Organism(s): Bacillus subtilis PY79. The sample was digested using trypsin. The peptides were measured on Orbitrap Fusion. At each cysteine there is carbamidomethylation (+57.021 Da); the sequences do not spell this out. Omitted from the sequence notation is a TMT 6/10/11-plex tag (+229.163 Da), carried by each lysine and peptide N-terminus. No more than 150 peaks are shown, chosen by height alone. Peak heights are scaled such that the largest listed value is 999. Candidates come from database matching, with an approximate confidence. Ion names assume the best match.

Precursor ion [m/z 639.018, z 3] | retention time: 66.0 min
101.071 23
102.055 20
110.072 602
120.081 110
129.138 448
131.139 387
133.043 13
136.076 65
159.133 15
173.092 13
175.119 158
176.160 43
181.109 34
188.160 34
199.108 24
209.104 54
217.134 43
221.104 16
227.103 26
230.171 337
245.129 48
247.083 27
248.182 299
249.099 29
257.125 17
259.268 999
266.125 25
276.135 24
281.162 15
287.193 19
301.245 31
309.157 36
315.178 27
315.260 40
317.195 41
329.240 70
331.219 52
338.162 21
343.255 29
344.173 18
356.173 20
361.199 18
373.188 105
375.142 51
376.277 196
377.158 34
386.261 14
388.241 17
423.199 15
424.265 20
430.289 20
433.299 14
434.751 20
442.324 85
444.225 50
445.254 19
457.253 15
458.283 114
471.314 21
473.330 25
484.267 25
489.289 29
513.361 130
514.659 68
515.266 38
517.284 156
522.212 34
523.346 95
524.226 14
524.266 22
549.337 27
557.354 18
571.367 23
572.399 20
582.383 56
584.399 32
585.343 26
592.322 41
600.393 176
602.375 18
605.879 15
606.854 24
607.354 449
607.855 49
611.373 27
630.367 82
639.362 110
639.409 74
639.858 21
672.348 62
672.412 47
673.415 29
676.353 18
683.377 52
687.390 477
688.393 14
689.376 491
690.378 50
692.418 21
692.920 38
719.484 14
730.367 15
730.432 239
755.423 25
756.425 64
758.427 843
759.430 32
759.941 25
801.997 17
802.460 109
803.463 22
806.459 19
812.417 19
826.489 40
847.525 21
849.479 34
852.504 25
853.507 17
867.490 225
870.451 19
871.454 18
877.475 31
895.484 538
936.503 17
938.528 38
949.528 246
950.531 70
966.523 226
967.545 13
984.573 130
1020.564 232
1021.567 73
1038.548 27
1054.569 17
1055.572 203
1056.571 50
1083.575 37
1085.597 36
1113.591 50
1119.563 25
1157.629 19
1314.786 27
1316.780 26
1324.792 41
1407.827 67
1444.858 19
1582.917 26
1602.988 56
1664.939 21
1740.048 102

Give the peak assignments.
y1+ at 175.12, y3+ at 317.20, y4+ at 445.25, y5+ at 592.32, y6+ at 689.38, y7+ at 802.46, y8+ at 949.53, y9+ at 1020.56, y10+ at 1157.63, b1+ at 287.19, b2+ at 388.24, b3+ at 517.28, b4+ at 630.37, b5+ at 687.39, b6+ at 758.43, b7+ at 895.48, b8+ at 966.52, b9+ at 1113.59, y6-NH3+ at 672.35, b7-H2O+ at 877.48, a3+ at 489.29, a4+ at 602.38, a6+ at 730.43, a7+ at 867.49, a8+ at 938.53, a9+ at 1085.60, int. AH-CO at 181.11, int. AH at 209.10, int. PF-CO at 217.13, int. PF at 245.13, int. GAH at 266.13, int. FQ at 276.14, int. HAF at 356.17, int. PFQ at 373.19, int. PFQA at 444.23, int. PFQAA at 515.27, imm. Q at 101.07, imm. E at 102.06, imm. H at 110.07, imm. F at 120.08, intact tag at 230.17, tag reporter at 129.14, tag reporter at 131.14, b5+ 13C at 688.39, y6+ 13C at 690.38, b6+ 13C at 759.43, y7+ 13C at 803.46, y8+ 13C at 950.53, y9+ 13C at 1021.57

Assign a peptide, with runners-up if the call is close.
GTELGAHAFIPFQAAR (98%)

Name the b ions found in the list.
b1, b2, b3, b4, b5, b6, b7, b8 and b9.

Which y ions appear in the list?
y1, y3, y4, y5, y6, y7, y8, y9 and y10.

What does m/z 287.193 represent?
It is b1+ at m/z 287.193: the first residue (G), charge 1+.

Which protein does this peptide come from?
Ribosomal RNA small subunit methyltransferase E (rsmE, P54461), residues 100 to 115.